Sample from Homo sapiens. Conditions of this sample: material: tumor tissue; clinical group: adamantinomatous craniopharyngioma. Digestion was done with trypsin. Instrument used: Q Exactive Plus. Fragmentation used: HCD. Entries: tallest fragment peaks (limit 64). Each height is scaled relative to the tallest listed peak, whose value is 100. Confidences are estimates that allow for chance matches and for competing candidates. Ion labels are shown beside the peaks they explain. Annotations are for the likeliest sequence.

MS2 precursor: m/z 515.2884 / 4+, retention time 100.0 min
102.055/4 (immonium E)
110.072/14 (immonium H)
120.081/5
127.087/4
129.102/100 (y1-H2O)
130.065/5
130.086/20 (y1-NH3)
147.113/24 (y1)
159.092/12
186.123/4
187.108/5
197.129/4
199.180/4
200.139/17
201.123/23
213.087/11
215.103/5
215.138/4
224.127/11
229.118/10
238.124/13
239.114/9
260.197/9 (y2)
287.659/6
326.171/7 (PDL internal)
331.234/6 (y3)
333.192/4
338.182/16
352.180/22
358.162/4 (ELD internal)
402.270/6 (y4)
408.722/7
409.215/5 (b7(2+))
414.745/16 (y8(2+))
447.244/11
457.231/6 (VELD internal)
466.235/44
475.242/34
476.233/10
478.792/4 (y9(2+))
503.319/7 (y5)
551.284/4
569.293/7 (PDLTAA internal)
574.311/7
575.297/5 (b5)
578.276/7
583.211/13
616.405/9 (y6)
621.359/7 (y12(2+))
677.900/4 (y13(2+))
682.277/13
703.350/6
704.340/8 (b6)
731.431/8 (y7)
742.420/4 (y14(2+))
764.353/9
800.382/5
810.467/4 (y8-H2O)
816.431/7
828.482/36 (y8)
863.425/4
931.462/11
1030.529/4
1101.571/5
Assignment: (-17.03)-QQVHVELDVAKPDLTAALK
Match probability: 0.99
Other candidates: none in contention
Theoretical neutral mass: 2057.1157 Da
Error: +4.3 ppm
Matched intensity: 45%
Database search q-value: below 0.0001
Protein: Glial fibrillary acidic protein (GFAP, P14136)
Location: 218-236
Protein's organism: Homo sapiens
Order not shown by the fragments: Q1-V5, D8-A10
Probable co-eluting peptide: HGTDDGVVWMNWK, 3+, precursor 515.57. Ions: y2 333.192, y4 578.276, b6 583.211, b7 682.277, y5 764.353, y6 863.425